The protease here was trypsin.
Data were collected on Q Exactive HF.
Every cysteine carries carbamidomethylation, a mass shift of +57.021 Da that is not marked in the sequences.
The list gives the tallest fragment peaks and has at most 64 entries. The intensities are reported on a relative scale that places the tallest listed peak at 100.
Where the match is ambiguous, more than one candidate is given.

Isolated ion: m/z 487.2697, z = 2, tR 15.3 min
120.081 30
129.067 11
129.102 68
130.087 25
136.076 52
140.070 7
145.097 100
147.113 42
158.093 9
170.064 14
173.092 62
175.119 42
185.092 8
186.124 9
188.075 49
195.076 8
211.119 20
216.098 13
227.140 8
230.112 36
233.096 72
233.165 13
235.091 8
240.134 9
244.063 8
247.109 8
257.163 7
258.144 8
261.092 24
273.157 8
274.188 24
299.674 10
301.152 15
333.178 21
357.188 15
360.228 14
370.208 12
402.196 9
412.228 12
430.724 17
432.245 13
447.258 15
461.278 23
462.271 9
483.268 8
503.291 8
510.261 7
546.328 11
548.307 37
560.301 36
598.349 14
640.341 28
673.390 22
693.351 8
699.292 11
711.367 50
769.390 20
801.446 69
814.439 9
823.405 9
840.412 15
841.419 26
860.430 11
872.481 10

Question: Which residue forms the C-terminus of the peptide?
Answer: It is lysine (K).

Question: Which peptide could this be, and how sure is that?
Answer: TAGAIGAVGEK, 0.99

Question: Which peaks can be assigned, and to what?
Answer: 145.097 [a2] | 801.446 [y9] | 129.102 [y1-H2O] | 173.092 [b2] | 147.113 [y1] | 230.112 [b3] | 560.301 [y6] | 130.087 [y1-NH3] | 673.390 [y7] | 333.178 [y3] | 301.152 [b4] | 432.245 [y4] | 872.481 [y10] | 273.157 [a4] | 503.291 [y5] | 258.144 [y2-H2O]

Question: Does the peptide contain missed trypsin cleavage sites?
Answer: No missed cleavages.

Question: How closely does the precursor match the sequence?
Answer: The expected m/z is 487.2693, making the error +0.9 ppm.

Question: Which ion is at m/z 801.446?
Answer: The identity of the m/z 801.446 peak is y9: the last 9 residues (GAIGAVGEK), charge 1+.

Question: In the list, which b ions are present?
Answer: b2, b3 and b4.